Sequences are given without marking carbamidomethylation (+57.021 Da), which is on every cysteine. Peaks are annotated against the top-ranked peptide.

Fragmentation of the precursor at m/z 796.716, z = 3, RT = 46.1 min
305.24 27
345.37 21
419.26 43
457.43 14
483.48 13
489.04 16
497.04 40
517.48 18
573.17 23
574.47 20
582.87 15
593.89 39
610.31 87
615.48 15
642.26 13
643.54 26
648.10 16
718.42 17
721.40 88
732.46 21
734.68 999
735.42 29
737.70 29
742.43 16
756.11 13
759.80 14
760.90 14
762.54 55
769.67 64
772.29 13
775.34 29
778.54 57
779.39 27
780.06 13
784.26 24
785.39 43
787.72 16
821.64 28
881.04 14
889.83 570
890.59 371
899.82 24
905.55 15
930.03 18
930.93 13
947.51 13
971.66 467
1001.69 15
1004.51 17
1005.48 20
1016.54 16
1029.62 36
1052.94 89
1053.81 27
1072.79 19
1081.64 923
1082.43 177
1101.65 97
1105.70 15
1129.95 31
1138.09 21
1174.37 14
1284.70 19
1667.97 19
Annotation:
- a4+, 419.26
- y14+++, 593.89
- y5+ or b5+, 610.31
- y17+++, 721.40
- b12++, 734.68
- y14++ or b14++, 889.83
- y15++, 971.66
- y16++, 1052.94
- y17++, 1081.64
- y18++, 1138.09
Leading candidate: LIGYYPTYM(+15.99)RPPYFDYNAK (90%)
PTMs: oxidation on M9
Elemental formula: C115H158N24O30S
Intensity explained: 65%
Bond coverage: 6 of 18
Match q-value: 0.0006

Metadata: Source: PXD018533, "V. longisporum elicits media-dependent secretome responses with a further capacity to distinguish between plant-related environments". Organism: Verticillium longisporum. The study compares the secreted proteins (exoproteome) of the vascular plant pathogen Verticillium longisporum grown in different media, including non-plant media, pectin-rich simulated xylem medium and xylem sap extracted from Brassica napus. Pre-grown mycelium was shifted into each medium for four days, and supernatant proteins were analysed by gel-based label-free LC-MS/MS. The sample: strain: Vl43; material: culture supernatant (exoproteome); medium: simulated xylem medium; time: 4 days in test medium after 4 days pre-culture. Cleavage enzyme: trypsin. Instrument: LTQ Orbitrap Velos, CID. Fragment m/z values are accurate only to about 0.5.